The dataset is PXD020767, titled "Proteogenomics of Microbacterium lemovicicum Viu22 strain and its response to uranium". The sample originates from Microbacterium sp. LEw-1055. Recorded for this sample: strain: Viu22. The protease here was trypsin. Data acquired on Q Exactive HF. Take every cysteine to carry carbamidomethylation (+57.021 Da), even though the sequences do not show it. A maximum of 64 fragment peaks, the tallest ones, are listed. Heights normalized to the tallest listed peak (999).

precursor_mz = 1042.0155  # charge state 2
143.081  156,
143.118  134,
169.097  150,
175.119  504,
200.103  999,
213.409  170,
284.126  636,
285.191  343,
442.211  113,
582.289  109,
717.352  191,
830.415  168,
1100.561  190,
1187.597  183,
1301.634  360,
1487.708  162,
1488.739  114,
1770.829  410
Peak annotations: y1 = 175.12; y6 = 717.35; y10 = 1100.56; y11 = 1187.60; y12 = 1301.63; y13 = 1487.71; y16 = 1770.83; b2 = 143.08; b3 = 200.10; PA internal = 169.10
Top candidate: AAGLPADWNSGNVIAEQVDR (90%)
Molecular formula: C89H139N27O31 | Theoretical neutral mass: 2082.0130 Da | Matched intensity: 65%